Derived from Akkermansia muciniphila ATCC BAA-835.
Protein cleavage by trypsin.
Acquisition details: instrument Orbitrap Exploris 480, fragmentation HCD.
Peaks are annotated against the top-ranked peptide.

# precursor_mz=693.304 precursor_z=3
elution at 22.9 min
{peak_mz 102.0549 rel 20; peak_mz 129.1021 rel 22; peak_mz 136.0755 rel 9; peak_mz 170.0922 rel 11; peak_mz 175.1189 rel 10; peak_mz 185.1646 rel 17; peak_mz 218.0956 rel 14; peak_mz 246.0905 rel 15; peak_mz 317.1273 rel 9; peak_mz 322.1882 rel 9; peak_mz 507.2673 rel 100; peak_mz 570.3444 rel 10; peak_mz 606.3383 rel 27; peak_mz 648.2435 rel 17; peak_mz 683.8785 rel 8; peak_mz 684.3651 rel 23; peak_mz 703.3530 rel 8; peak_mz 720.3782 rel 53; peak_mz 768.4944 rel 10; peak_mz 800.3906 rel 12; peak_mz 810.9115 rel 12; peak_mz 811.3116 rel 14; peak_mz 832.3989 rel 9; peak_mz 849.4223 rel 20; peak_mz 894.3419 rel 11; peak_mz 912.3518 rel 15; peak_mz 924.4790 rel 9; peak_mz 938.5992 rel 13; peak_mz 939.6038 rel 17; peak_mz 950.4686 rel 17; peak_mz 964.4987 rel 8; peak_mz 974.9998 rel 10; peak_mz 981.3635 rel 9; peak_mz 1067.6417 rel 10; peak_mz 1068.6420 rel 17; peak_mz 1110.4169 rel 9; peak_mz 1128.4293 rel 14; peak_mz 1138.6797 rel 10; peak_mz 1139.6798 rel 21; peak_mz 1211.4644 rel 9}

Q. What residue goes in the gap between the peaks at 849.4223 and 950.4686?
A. A gap of 101.0463 fits threonine (T), residue mass 101.0477.

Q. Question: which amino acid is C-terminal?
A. Arginine, symbol R.

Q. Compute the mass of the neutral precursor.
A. A neutral mass of 2076.890 Da follows from (m/z − 1.00728) × 3.

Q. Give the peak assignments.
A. y1 = 175.1189, y2 = 322.1882, y4 = 507.2673, y5 = 606.3383, y6 = 720.3782, y7 = 849.4223, y8 = 950.4686, b5 = 648.2435, b6 = 811.3116, b7 = 912.3518, b9 = 1128.4293, y6-NH3 = 703.3530, y7-NH3 = 832.3989, b7-H2O = 894.3419, b9-H2O = 1110.4169, b10-H2O = 1211.4644, E immonium = 102.0549, Y immonium = 136.0755

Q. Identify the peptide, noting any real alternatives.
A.
* MTDHYYTSETENVGQFR [very high, 99%]